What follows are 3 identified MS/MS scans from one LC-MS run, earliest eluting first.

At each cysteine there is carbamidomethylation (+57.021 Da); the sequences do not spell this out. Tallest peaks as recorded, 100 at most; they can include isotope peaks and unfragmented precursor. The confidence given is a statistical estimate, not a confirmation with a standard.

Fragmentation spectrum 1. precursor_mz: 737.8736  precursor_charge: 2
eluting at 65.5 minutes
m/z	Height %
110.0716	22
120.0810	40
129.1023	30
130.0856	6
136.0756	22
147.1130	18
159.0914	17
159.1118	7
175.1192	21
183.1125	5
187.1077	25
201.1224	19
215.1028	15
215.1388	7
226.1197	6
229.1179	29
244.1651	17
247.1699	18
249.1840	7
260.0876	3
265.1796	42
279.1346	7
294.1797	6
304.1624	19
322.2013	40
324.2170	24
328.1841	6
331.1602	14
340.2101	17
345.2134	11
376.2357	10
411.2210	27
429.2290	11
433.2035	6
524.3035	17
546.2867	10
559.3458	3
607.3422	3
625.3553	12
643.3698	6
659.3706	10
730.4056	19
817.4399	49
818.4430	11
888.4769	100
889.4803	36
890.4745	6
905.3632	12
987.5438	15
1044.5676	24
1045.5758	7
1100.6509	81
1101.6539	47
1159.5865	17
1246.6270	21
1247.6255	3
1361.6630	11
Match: IDSN[+0.9840]GVASALLEER (99%)
Calculated monoisotopic mass: 1473.7311 Da
Fragment assignments: y1 = 175.1192 | y2 = 304.1624 | y3 = 433.2035 | y4 = 546.2867 | y5 = 659.3706 | y6 = 730.4056 | y7 = 817.4399 | y8 = 888.4769 | y9 = 987.5438 | y10 = 1044.5676 | y11 = 1159.5865 | y12 = 1246.6270 | y13 = 1361.6630 | b2 = 229.1179 | a2 = 201.1224 | int SN[+0.9840]G = 260.0876 | y7 13C = 818.4430 | y8 13C = 889.4803 | y10 13C = 1045.5758 | y12 13C = 1247.6255

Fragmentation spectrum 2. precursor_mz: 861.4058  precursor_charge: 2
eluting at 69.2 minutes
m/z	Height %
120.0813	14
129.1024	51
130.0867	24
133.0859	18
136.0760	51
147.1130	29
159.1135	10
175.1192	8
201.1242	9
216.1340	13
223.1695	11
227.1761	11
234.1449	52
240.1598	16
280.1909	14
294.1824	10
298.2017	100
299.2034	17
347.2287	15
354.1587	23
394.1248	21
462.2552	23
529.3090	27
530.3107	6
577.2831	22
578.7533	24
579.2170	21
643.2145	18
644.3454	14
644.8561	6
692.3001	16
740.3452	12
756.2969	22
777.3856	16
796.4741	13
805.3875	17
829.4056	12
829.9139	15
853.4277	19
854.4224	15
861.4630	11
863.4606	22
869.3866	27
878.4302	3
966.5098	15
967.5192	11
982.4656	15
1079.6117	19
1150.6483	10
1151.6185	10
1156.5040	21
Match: DN[+0.9840]GM[+15.9949]HALIIYDDLSK (90%)
Calculated monoisotopic mass: 1720.7978 Da
Fragment assignments: y1 = 147.1130 | y2 = 234.1449 | y3 = 347.2287 | y4 = 462.2552 | y5 = 577.2831 | y6 = 740.3452 | y7 = 853.4277 | y8 = 966.5098 | y11(2+) = 644.3454 | b6 = 643.2145 | b7 = 756.2969 | b8 = 869.3866 | b9 = 982.4656 | y1-H2O = 129.1024 | y1-NH3 = 130.0867 | y2-H2O = 216.1340 | b6-CH4SO = 579.2170 | b7-CH4SO = 692.3001 | b8-CH4SO = 805.3875 | prec-CH4SO(2+) = 829.4056 | int LS = 201.1242 | int LI = 227.1761 | int YDD = 394.1248 | Y immonium = 136.0760 | prec-CH4SO(2+) 13C = 829.9139 | y8 13C = 967.5192

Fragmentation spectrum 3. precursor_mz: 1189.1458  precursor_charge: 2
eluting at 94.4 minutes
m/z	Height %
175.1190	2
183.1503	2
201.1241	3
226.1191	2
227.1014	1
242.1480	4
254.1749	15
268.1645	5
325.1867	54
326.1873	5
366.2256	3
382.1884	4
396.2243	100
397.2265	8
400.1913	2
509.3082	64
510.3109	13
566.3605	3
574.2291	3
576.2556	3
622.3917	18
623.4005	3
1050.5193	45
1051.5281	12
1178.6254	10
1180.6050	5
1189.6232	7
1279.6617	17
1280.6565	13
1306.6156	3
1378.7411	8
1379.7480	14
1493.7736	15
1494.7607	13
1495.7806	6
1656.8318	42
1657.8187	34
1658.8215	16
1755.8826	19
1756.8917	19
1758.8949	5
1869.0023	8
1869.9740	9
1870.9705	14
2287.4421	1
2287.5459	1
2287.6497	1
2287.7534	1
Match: [+26.0157]-GALGALLVYDVTKPTTFENVSR (85%)
Calculated monoisotopic mass: 2376.2689 Da
Fragment assignments: y1 = 175.1190 | y9 = 1050.5193 | y10 = 1178.6254 | y11 = 1279.6617 | y12 = 1378.7411 | y13 = 1493.7736 | y14 = 1656.8318 | y15 = 1755.8826 | y16 = 1869.0023 | b3 = 268.1645 | b4 = 325.1867 | b5 = 396.2243 | b6 = 509.3082 | b7 = 622.3917 | prec-NH3(2+) = 1180.6050 | int VT = 201.1241 | int ALG = 242.1480 | b4 13C = 326.1873 | b5 13C = 397.2265 | b6 13C = 510.3109 | b7 13C = 623.4005 | y9 13C = 1051.5281 | y11 13C = 1280.6565 | y15 13C = 1756.8917

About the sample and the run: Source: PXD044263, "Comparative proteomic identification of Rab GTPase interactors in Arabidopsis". Taxon: Arabidopsis thaliana. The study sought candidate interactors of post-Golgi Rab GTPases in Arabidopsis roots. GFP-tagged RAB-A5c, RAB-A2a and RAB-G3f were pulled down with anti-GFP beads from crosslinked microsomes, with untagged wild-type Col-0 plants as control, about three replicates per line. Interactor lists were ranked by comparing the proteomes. Sample conditions: strain: Col-0; material: roots; treatment: naphthyl acetic acid; dose: 5 µM; time: 3 days after treatment (17 days growth); medium: 0.3x Murashige and Skoog, 1% sucrose, liquid; extract: anti-GFP co-immunoprecipitation of crosslinked microsomes. Cleavage enzyme: trypsin. Measured on Q Exactive.